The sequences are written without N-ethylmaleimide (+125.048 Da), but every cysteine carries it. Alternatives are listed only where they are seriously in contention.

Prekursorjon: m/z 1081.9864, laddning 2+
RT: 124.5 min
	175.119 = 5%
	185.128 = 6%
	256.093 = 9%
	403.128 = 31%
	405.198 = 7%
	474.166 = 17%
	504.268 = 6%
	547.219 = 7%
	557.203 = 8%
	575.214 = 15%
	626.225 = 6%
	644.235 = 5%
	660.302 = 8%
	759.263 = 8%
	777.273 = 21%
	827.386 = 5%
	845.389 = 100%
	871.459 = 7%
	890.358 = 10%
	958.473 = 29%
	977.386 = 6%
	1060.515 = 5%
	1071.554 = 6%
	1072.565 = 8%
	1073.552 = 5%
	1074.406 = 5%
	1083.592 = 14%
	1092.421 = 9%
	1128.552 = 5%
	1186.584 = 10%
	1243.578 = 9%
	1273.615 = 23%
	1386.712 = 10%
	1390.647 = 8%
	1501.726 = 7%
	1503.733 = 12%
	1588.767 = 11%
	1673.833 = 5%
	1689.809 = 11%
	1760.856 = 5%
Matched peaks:
- 405.198: y3 +EEK
- 504.268: y4 +V
- 845.389: y7 +PED
- 958.473: y8 +L
- 1071.554: y9 +I
- 1186.584: y10 +D
- 1273.615: y11 +S
- 1386.712: y12 +L
- 1501.726: y13 +D
- 1588.767: y14 +S
- 1689.809: y15 +T
- 1760.856: y16 +A
- 256.093: b2 +[+26.0157]-DN
- 403.128: b3 +M[+15.9949]
- 474.166: b4 +A
- 575.214: b5 +T
- 777.273: b7 +SD
- 890.358: b8 +L
- 977.386: b9 +S
- 1092.421: b10 +D
- 827.386: y7-H2O
- 557.203: b5-H2O
- 644.235: b6-H2O
- 759.263: b7-H2O
- 1074.406: b10-H2O
- 547.219: a5
- 1072.565: y9 M+1
Plausible peptides:
- [+26.0157]-DNM[+15.9949]ATSDLSDILPEDVEEK, 85%
Modifications: an acetaldehyde adduct on the N-terminus and oxidation on M3
Monoisotopic mass: 2161.9573 Da
Precursor error: +0.4 ppm
Backbone bonds with an ion: 13 of 18
Neutral mass: 2161.958 Da
Order taken from the database: D1-N2, P13-D15, E17-K19

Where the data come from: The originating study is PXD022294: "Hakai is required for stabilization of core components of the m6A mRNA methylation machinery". The sample was prepared from Drosophila melanogaster. Sample conditions: strain: S2R+; material: cells; silac mix: Hakai knockdown (heavy) vs lacZ control knockdown (light), forward. Proteins were digested with trypsin. Setup: Q Exactive Plus, HCD.